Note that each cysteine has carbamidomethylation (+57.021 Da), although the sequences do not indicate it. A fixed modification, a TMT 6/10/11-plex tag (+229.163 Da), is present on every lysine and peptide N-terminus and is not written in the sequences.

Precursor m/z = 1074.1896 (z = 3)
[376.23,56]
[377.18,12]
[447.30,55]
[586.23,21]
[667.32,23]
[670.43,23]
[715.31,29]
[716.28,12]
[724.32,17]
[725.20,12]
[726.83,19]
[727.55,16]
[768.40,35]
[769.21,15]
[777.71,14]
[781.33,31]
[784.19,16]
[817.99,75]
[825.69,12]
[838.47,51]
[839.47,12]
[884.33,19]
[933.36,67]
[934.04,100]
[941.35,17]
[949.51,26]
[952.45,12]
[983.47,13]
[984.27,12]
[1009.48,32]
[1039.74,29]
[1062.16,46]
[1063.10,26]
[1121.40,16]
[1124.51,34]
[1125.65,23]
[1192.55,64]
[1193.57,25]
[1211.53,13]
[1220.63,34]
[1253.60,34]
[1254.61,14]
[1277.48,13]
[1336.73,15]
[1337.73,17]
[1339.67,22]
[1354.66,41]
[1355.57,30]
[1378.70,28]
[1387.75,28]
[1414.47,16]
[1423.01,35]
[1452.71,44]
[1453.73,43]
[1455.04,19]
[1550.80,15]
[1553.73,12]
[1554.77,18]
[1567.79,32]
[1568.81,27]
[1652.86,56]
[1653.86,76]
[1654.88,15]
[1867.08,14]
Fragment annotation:
* 376.23 = y1
* 377.18 = y1 isotope
* 447.30 = y2
* 586.23 = b3
* 667.32 = y4
* 670.43 = b10++
* 715.31 = b4
* 716.28 = b4 isotope
* 724.32 = y5
* 727.55 = y13++
* 781.33 = y6
* 817.99 = b13-H2O++
* 838.47 = y7
* 839.47 = y7 isotope
* 884.33 = b14++
* 934.04 = b15++
* 941.35 = y17++
* 949.51 = b6
* 952.45 = y8
* 1009.48 = y9
* 1124.51 = y10
* 1125.65 = y10 isotope
* 1192.55 = b9
* 1193.57 = b9 isotope
* 1211.53 = b21-H2O++
* 1220.63 = b21++
* 1253.60 = y11
* 1254.61 = y11 isotope
* 1277.48 = b23++
* 1336.73 = y12-H2O
* 1339.67 = b10
* 1354.66 = y12
* 1355.57 = y12 isotope
* 1378.70 = b25-H2O++
* 1387.75 = b25++
* 1423.01 = b26++
* 1452.71 = b11
* 1553.73 = b12
* 1652.86 = b13
ID: DQIESM[Oxidation]GGEFLTVN[Deamidated]VTEDGNGGGGYAK
Probability: 45%
Other candidates: DQIESM[Oxidation]GGEFLTVNVTEDGNGGGGYAK with an M+1 precursor 45%
The 1 Da shift has two readings: isotope or deamidation.
Neutral mass: 3219.547 Da

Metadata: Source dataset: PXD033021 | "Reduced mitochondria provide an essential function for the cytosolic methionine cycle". The sample was prepared from Paratrimastix pyriformis. Sample details: material: cells; tmt channels: differential centrifugation subcellular fractions (LOPIT). The proteins underwent trypsin digestion. Instrument: Orbitrap Fusion (fragmentation by CID). Fragment m/z values are accurate only to about 0.5.